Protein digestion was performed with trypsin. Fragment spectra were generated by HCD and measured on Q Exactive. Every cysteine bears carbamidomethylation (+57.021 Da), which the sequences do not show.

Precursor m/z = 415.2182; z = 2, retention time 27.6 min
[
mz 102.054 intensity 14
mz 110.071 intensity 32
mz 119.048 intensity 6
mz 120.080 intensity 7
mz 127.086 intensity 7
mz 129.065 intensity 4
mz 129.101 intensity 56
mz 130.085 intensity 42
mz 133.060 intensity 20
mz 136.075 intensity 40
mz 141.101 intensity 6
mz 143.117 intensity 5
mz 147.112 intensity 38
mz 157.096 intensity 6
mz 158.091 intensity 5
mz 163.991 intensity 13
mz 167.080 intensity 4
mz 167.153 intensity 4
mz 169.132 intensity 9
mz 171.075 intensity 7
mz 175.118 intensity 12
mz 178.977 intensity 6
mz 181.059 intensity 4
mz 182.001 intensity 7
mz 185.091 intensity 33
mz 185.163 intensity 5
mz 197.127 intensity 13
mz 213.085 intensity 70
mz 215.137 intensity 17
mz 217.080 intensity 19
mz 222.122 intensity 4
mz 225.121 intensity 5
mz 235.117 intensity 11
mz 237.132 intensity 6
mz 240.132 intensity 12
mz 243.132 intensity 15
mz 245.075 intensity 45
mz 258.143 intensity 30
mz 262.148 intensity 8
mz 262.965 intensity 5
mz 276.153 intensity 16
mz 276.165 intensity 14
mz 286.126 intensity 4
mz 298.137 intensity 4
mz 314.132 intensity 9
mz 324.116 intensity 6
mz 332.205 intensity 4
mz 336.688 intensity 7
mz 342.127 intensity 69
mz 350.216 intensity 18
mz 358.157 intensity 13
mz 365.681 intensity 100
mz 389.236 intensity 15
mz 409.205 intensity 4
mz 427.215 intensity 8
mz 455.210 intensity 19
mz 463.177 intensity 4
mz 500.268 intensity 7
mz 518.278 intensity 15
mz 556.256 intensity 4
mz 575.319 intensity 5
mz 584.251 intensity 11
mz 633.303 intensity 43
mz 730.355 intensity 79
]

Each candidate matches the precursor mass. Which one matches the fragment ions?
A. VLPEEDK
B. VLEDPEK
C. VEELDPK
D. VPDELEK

D, peptide VPDELEK.

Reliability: very strong, 99%
Matched peaks: 365.681 = y6^2 | 730.355 = y6 | 342.127 = internal-PDE | 129.101 = y1-H2O | 633.303 = y5 | 130.085 = y1-NH3 | 147.112 = y1 | 258.143 = y2-H2O | 455.210 = internal-PDEL | 276.153 = y2 | 389.236 = y3 | 518.278 = y4 | 102.054 = immonium E | 197.127 = b2 | 358.157 = internal-DEL | 584.251 = internal-PDELE | 169.132 = a2 | 500.268 = y4-H2O | 324.116 = internal-PDE-H2O